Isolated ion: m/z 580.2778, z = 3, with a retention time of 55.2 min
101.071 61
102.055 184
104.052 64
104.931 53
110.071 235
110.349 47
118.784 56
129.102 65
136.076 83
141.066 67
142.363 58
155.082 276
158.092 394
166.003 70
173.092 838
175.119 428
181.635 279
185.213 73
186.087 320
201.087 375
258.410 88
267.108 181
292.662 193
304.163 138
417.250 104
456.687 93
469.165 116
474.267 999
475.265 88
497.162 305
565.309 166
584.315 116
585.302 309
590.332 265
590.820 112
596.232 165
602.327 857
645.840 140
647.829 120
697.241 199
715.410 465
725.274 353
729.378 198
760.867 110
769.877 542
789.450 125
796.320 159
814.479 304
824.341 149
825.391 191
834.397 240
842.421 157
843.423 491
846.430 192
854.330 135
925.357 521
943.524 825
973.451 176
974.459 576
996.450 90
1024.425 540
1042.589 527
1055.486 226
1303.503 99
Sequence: AEDDEHVEVIQGIER
How sure: confident
PTMs: none
Monoisotopic mass: 1737.8170 Da
Intensity explained: 68%
Bonds covered: 12 of 14
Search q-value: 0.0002
Order not fixed by the main ion series: D3-E5
Fragment matches:
101.071 61 immonium Q
102.055 184 immonium E
104.052 64 unknown
104.931 53 unknown
110.071 235 immonium H
110.349 47 unknown
118.784 56 unknown
129.102 65 unknown
136.076 83 unknown
141.066 67 unknown
142.363 58 unknown
155.082 276 unknown
158.092 394 y1-NH3
166.003 70 unknown
173.092 838 a2
175.119 428 y1
181.635 279 unknown
185.213 73 unknown
186.087 320 internal QG
201.087 375 b2
258.410 88 unknown
267.108 181 internal EH
292.662 193 y5-H2O++
304.163 138 y2
417.250 104 y3
456.687 93 unknown
469.165 116 unknown
474.267 999 y4
475.265 88 unknown
497.162 305 internal DDEH
565.309 166 unknown
584.315 116 y5-H2O
585.302 309 y5-NH3
590.332 265 y10++
590.820 112 unknown
596.232 165 unknown
602.327 857 y5
645.840 140 y11-H2O++
647.829 120 unknown
697.241 199 b6
715.410 465 y6
725.274 353 unknown
729.378 198 unknown
760.867 110 y13-H2O++
769.877 542 y13++
789.450 125 unknown
796.320 159 b7
814.479 304 y7
824.341 149 unknown
825.391 191 y14-H2O++
834.397 240 y14++
842.421 157 unknown
843.423 491 unknown
846.430 192 unknown
854.330 135 unknown
925.357 521 b8
943.524 825 y8
973.451 176 unknown
974.459 576 unknown
996.450 90 unknown
1024.425 540 b9
1042.589 527 y9
1055.486 226 unknown
1303.503 99 unknown

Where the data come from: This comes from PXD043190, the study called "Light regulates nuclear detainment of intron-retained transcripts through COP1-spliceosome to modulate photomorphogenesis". This sample is of Arabidopsis thaliana origin. Conditions of this sample: genotype: DCS3 overexpression (HA tag); treatment: immunoprecipitation bait DCS3 (HA tag). Proteins were subjected to digestion with trypsin. The spectra come from Orbitrap Fusion, and fragmentation was by HCD.